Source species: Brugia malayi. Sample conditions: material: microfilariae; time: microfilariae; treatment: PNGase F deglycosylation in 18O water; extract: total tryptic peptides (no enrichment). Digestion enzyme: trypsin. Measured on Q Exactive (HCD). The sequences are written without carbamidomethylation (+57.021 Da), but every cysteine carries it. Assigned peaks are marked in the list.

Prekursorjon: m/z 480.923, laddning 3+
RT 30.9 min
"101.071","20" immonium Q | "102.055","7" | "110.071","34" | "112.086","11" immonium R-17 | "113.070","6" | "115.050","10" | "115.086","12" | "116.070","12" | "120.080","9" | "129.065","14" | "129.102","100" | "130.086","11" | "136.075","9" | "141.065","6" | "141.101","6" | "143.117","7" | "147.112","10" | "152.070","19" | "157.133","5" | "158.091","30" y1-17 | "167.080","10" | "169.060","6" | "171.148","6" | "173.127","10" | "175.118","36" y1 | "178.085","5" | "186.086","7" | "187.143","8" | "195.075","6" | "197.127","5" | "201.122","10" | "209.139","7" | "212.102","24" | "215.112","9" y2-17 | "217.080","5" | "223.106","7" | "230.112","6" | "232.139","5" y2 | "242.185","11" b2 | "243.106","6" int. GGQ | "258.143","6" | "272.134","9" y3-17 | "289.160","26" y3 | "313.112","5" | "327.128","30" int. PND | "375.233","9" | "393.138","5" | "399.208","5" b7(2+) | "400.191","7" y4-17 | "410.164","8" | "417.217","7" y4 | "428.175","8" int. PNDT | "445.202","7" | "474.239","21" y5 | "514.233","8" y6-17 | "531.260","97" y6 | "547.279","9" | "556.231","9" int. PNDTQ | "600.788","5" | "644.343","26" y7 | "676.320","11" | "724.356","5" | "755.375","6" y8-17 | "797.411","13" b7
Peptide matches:
* LKPNDTQLGGQGGR (almost certain, 98%)
Modified residues: none | Calculated mass: 1439.7481 Da | Matched intensity: 46% | Bond coverage: 8 of 13 | Protein match: BMA-ICD-2, isoform b (bma-icd-2, A0A0J9XPL1) | Position in protein: 149-162 | Organism: Brugia malayi | Observed mass: 1439.747 Da | Order taken from the database: L1-K2, P3-Q7